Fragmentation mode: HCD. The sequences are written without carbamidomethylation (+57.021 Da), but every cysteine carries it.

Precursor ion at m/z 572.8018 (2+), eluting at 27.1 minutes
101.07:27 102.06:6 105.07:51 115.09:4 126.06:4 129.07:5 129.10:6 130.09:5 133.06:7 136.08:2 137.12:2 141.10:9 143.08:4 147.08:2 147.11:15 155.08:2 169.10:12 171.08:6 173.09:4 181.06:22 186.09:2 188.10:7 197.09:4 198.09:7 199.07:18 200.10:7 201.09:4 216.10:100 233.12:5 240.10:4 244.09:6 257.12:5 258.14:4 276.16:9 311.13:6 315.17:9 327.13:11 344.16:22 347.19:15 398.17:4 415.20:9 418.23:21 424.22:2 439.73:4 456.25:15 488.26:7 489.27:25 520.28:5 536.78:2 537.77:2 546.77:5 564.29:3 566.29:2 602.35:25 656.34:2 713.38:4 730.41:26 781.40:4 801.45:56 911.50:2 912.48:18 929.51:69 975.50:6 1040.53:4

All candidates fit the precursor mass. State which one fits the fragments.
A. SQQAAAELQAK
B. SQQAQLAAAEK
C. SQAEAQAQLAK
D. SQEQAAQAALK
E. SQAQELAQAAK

The answer is B. Looking at matched b and y ions, we get 7 for A, 13 for B, 3 for C, 3 for D and 5 for E.

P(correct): 0.99
Explained peaks: [(101.07, "Q immonium"), (102.06, "E immonium"), (115.09, "internal-AA-28"), (129.10, "y1-18"), (130.09, "y1-17"), (143.08, "internal-AA"), (147.11, "y1"), (173.09, "internal-AE-28"), (188.10, "a2"), (198.09, "b2-18"), (199.07, "b2-17"), (200.10, "internal-QA"), (201.09, "internal-AE"), (216.10, "b2"), (257.12, "internal-QQ"), (258.14, "y2-18"), (276.16, "y2"), (327.13, "b3-17"), (344.16, "b3"), (347.19, "y3"), (398.17, "b4-17"), (415.20, "b4"), (418.23, "y4"), (456.25, "y9-18^2"), (489.27, "y5"), (520.28, "y10-18^2"), (564.29, "p-17^2"), (602.35, "y6"), (656.34, "b6"), (713.38, "y7-17"), (730.41, "y7"), (801.45, "y8"), (911.50, "y9-18"), (912.48, "y9-17"), (929.51, "y9"), (1040.53, "y10-17")]